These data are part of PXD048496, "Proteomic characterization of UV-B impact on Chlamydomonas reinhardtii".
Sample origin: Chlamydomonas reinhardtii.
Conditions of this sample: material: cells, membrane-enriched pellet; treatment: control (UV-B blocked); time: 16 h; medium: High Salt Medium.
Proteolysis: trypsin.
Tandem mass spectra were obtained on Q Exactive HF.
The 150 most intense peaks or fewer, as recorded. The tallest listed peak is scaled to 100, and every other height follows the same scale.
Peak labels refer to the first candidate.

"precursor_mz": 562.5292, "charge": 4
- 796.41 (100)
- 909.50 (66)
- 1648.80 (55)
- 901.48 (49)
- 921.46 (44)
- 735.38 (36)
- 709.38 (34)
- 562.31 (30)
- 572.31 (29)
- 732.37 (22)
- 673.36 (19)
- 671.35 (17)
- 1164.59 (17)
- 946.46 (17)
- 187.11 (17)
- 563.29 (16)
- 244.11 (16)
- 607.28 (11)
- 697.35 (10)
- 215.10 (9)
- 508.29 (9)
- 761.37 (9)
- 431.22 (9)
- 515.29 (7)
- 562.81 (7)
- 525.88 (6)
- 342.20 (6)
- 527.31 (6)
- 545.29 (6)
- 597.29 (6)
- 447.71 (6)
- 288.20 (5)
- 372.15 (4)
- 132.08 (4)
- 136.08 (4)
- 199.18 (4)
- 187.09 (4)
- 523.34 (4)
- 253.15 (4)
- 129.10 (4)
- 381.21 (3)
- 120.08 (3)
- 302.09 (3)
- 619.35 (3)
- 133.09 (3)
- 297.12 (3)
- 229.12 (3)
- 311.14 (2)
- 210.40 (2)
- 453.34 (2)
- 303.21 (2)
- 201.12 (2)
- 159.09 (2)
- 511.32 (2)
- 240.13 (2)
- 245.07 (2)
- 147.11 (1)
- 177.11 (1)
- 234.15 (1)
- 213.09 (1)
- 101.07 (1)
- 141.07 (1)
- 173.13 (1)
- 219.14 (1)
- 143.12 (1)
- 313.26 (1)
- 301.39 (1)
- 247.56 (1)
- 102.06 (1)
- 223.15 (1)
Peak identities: 147.11 = y_1, 303.21 = y_2, 515.29 = y_4, 572.31 = y_5, 735.38 = y_6, 921.46 = y_7, 1164.59 = y_9, 732.37 = y_12++, 796.41 = y_14++, 1648.80 = y_15, 244.11 = b_2, 129.10 = y_1-H2O, 201.12 = internal-DL-CO, 213.09 = internal-PD, 229.12 = internal-DL, 101.07 = immonium Q, 136.08 = immonium Y, 159.09 = immonium W
Peptide: GWLGGQGGAADLDKWYGPDRK
Probability correct: 0.99
Mass error: +0.4 ppm
Bonds covered: 11 of 20
Protein: Chlorophyll a-b binding protein, chloroplastic (lhcb5, Q9FEK6)
Location: 38-58
Organism: Chlamydomonas reinhardtii
Neutral mass: 2246.088 Da
Order taken from the database: G1-W2, L3-Q6, G8-A9, A10-L12, D13-K14, P18-D19